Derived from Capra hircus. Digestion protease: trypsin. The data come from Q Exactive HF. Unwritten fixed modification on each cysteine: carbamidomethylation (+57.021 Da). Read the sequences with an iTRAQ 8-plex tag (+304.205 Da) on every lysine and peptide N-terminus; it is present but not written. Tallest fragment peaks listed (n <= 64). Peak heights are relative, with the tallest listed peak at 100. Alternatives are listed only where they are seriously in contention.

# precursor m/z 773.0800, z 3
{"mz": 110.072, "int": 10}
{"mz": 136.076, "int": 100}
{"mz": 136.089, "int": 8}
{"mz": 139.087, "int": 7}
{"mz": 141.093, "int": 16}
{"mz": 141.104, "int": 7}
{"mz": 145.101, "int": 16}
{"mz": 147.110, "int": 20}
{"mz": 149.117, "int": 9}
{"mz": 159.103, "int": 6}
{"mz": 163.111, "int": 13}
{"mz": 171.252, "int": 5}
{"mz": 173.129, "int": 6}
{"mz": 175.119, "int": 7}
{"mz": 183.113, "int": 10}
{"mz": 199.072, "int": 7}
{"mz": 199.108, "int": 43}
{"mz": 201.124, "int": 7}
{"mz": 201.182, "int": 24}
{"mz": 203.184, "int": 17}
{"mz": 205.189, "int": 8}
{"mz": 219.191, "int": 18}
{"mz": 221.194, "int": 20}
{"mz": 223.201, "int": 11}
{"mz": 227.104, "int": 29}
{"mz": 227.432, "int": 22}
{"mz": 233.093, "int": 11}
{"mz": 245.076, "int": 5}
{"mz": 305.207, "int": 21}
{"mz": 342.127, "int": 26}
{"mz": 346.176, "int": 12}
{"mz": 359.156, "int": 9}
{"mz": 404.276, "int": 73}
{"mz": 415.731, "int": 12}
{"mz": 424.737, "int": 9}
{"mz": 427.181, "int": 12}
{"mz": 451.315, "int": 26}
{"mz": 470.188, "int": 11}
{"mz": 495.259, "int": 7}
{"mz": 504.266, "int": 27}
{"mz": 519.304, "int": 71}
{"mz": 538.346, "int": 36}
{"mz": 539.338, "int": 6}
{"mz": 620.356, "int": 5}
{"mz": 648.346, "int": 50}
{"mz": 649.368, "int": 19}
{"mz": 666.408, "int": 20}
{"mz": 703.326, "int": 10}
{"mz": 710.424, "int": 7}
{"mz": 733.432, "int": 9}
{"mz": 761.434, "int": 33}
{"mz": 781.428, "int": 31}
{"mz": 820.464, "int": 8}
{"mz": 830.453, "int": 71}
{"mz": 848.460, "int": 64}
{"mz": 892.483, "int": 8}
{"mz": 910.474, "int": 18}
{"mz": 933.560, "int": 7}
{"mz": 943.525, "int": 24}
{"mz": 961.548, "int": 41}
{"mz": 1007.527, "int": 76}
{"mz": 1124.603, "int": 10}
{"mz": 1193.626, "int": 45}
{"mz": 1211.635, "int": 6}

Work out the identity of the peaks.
{"y1": 451.32, "y2": 538.35, "y3": 666.41, "y4": 781.43, "y5": 910.47, "y6": 1007.53, "y6++": 504.27, "y8": 1193.63, "b1": 404.28, "b2": 519.30, "b3": 648.35, "b4": 761.43, "b5": 848.46, "b6": 961.55, "b7": 1124.60, "b8": 1211.64, "y6-H2O++": 495.26, "b5-H2O": 830.45, "b6-H2O": 943.53, "a3": 620.36, "a4": 733.43, "a5": 820.46, "LS-CO internal": 173.13, "LS-H2O internal": 183.11, "LS internal": 201.12, "N[Deamidated]E internal": 245.08, "PED internal": 342.13, "PEDQ internal": 470.19, "immonium Y": 136.08}

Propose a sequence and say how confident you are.
VN[Deamidated]ELSLYSVPEDQSK 0.99

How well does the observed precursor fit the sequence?
We calculate m/z 773.0843, so the error is -5.5 ppm.